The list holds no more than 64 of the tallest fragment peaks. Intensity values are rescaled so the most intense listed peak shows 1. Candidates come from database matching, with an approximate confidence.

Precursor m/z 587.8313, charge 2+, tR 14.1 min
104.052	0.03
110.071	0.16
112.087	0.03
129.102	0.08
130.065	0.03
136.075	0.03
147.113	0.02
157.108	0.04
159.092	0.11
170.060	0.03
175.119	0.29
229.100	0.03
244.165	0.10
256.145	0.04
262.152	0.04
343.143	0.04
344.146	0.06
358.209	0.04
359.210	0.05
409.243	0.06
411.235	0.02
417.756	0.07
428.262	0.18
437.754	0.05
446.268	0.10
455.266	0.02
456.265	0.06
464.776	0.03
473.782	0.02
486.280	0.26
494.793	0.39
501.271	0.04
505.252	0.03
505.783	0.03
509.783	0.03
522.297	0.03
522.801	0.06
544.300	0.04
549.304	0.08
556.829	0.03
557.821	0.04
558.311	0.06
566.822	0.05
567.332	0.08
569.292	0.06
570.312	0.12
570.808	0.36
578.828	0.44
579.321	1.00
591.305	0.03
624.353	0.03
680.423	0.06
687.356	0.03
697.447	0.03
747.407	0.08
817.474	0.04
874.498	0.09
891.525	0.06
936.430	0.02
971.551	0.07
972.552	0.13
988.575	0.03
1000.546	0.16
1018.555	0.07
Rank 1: WPGHIRPGVR (prob. 99%)
Molecular formula: C54H83N19O11
Calculated mass: 1173.6519 Da
Mass error: -3.3 ppm
Bond coverage: 7 of 9
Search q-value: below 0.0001
Protein: Sulfatase (Amuc_1033, B2UQX4)
Protein's organism: Akkermansia muciniphila
Stretches of unproven order: P7-V9
Peak assignments: 110.071 immonium H, 112.087 immonium R-NH3, 157.108 y(1)-H2O+, 159.092 immonium W, 175.119 y(1)+, 256.145 a(2)+, 409.243 y(7)-NH3++, 411.235 y(4)-NH3+, 417.756 y(7)++, 428.262 y(4)+, 437.754 y(8)-NH3++, 446.268 y(8)++, 486.280 y(9)-NH3++, 494.793 y(9)++, 567.332 y(5)-NH3+, 578.828 precursor-H2O++, 579.321 precursor-NH3++, 591.305 b(5)+, 680.423 y(6)-NH3+, 697.447 y(6)+, 747.407 b(6)+, 817.474 y(7)-NH3+, 874.498 y(8)-NH3+, 891.525 y(8)+, 971.551 y(9)-NH3+, 972.552 a(9)+, 988.575 y(9)+, 1000.546 b(9)+

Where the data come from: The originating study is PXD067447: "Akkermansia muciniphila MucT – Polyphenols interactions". The sample was prepared from Akkermansia muciniphila ATCC BAA-835. Recorded for this sample: strain: MucT (ATCC BAA-835); material: cells; medium: basal medium; treatment: vehicle control; time: 21 h. Digested with trypsin. MS/MS on Orbitrap Exploris 480, fragmentation by HCD.